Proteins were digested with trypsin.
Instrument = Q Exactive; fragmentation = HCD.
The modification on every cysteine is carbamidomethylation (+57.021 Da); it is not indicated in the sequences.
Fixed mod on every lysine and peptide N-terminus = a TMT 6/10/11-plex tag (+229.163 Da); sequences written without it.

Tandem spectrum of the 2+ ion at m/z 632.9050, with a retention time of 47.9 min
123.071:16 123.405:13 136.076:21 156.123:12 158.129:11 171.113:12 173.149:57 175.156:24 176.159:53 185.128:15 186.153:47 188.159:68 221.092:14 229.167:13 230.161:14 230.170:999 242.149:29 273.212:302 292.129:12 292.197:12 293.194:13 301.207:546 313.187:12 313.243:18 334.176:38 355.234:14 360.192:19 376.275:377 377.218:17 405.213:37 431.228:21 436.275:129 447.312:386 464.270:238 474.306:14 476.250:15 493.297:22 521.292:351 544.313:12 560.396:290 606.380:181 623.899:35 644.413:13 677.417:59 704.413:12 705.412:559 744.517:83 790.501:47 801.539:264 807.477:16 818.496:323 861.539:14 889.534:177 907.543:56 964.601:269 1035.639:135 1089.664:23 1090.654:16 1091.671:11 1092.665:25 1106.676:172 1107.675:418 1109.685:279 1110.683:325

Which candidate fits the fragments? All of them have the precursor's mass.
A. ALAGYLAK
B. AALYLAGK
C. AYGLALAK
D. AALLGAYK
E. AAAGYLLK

C: AYGLALAK.

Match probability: 99%
Fragment annotation:
y1: 376.275
y2: 447.312
y3: 560.396
y5: 744.517
y6: 801.539
y7: 964.601
b1: 301.207
b2: 464.270
b3: 521.292
b5: 705.412
b6: 818.496
b7: 889.534
a1: 273.212
a2: 436.275
a3: 493.297
a5: 677.417
a6: 790.501
a7: 861.539
parent-H2O^2: 623.899
int. GL: 171.113
int. LA: 185.128
int. YG: 221.092
int. GLA: 242.149
int. YGL: 334.176
int. GLAL: 355.234
int. YGLA: 405.213
Imm-Y: 136.076
tag ion: 230.170